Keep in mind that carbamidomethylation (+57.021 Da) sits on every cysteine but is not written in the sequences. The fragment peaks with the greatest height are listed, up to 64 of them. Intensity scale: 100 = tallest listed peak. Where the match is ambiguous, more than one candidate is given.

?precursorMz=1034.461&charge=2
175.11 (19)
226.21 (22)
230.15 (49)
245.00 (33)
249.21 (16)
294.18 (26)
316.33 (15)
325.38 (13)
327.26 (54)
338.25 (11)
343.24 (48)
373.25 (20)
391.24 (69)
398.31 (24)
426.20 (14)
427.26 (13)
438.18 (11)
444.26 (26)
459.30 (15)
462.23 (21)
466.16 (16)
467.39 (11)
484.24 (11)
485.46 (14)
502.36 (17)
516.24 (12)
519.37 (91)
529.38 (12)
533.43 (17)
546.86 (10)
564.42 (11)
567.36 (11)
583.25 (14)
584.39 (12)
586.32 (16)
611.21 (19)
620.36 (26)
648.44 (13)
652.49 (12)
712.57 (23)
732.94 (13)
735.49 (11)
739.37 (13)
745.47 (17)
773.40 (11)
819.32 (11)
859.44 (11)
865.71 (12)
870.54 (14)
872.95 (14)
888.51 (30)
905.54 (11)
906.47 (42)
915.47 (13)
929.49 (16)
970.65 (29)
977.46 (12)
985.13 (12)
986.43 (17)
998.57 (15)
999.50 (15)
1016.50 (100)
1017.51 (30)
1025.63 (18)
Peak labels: 230.15 [b2] | 294.18 [y2] | 343.24 [b3] | 373.25 [y3-H2O] | 391.24 [y3] | 426.20 [b4-H2O] | 444.26 [b4] | 462.23 [y4] | 712.57 [y6] | 739.37 [y13++] | 977.46 [y17++] | 1025.63 [prec-H2O++]
Candidates, best first:
#1 NDLTM[+15.9949]TGDYSNQHLAPM[+15.9949]K, probability 0.99
Mods: oxidation on M5 and oxidation on M17
Calculated mass: 2066.9037 Da
Share of listed intensity explained: 25%
Backbone bonds with an ion: 9 of 17

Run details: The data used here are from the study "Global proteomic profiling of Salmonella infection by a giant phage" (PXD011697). Sample origin: Salmonella phage SPN3US. The study asks whether mass spectrometry can characterise the proteome of the giant Salmonella phage SPN3US during liquid infection of Salmonella Typhimurium. Cultures were infected with phage or mock-infected with buffer and sampled at several time points after infection. Whole-cell proteins were separated by SDS-PAGE and each lane was cut into slices for LC-MS/MS. The peptides result from digestion with trypsin. Tandem mass spectra were obtained on Orbitrap Fusion Lumos. MS2 resolution: low (0.5 m/z tolerance).